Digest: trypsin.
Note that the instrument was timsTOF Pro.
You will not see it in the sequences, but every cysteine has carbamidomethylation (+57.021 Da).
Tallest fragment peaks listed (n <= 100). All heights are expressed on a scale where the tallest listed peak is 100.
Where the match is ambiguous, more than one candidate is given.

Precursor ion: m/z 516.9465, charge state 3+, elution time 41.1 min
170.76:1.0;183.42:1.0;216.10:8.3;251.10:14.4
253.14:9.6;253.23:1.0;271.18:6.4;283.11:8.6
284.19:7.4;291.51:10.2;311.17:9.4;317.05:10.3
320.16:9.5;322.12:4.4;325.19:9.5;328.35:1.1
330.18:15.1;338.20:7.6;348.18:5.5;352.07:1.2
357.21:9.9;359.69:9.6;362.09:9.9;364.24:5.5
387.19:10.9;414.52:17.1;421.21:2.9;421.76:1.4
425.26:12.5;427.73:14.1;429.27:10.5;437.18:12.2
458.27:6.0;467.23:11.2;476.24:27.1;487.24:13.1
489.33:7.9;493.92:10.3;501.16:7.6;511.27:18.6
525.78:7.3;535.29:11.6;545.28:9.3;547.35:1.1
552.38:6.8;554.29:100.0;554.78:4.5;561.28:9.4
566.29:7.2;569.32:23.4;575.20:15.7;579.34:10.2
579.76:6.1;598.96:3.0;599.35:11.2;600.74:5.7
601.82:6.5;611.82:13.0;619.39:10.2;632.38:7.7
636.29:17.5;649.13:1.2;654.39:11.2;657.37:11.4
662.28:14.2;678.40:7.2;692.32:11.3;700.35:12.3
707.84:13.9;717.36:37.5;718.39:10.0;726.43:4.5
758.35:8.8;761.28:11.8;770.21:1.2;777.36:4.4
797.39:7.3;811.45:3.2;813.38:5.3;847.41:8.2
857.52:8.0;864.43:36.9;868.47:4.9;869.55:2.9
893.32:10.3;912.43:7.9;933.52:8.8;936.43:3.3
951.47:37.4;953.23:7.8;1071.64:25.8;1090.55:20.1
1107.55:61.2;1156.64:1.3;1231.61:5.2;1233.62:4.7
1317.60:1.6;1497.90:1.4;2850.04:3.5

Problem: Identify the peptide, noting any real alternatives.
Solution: NTLIGVSFYELHR
ID confidence: 99%

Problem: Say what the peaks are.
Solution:
y3	425.26
y5	717.36
y6	864.43
y7	951.47
y7(2+)	476.24
y8(2+)	525.78
y9	1107.55
y9(2+)	554.29
b2	216.10
y5-17	700.35
y6-17	847.41
y7-18(2+)	467.23
y9-17	1090.55
y9-18(2+)	545.28
y10-18(2+)	601.82
b3-18	311.17
p-17(3+)	511.27
int IGVS	357.21